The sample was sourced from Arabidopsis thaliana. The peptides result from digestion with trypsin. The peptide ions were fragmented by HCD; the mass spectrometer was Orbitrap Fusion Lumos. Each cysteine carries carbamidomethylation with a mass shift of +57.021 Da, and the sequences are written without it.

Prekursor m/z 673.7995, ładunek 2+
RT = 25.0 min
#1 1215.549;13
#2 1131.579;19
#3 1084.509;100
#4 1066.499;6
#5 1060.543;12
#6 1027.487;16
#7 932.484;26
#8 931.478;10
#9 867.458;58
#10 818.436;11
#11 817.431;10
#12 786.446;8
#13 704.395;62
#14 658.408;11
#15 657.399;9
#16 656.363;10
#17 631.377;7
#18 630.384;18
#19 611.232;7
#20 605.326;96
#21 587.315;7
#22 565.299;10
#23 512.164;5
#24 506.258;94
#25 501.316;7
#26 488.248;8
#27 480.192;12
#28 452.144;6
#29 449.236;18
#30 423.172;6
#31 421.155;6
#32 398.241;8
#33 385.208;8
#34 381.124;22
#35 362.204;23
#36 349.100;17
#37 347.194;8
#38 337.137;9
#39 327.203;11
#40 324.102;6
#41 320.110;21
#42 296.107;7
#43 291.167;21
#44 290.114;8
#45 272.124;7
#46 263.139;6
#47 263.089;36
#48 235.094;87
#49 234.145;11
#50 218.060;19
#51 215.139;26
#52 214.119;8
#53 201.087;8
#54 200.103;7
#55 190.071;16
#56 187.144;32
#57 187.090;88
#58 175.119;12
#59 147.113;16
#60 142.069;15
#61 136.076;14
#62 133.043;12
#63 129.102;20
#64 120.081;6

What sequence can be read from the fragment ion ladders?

Charge 2+ and m/z 673.7995 put the neutral mass of the precursor at 1345.584 Da.

Start at 19.018 (water plus a proton) and follow the y series from the C-terminus:
y1 147.113: +128.095 = K
y2 234.145: +87.032 = S
y3 291.167: +57.022 = G
y4 362.204: +71.037 = A
y5 449.236: +87.032 = S
y6 506.258: +57.022 = G
y7 605.326: +99.068 = V
y8 704.395: +99.069 = V
y9 867.458: +163.063 = Y
y10 1027.487: +160.029 = C(+57.02)
y11 1084.509: +57.022 = G
y12 1215.549: +131.040 = M
From: last y ion; to: whole peptide (MH+); difference: 131.04 = M

b ions in order from the N-terminus, measured from a proton (1.007):
b2 263.089: +262.082 = a gap that fits D + F, or D + M(+15.99), or M + M (order open)
b3 320.110: +57.021 = G

Matched peptide: MMGCYVVGSAGSK. Calculated mass: 1345.583 Da.

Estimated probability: 99%
Fragment ions: 1084.509 y11, 605.326 y7, 506.258 y6, 235.094 a2, 704.395 y8, 867.458 y9, 263.089 b2, 362.204 y4, 381.124 internal GCY, 320.110 b3, 291.167 y3, 129.102 y1-18, 218.060 internal GC, 449.236 y5, 349.100 internal MGC, 147.113 y1, 1027.487 y10, 136.076 immonium Y, 1215.549 y12, 480.192 internal GCYV, 133.043 immonium C(cam), 234.145 y2, 488.248 y6-18, 296.107 internal CY-28, 587.315 y7-18, 263.139 internal YV, 324.102 internal CY, 423.172 internal CYV, 1066.499 y11-18, 512.164 internal MGCY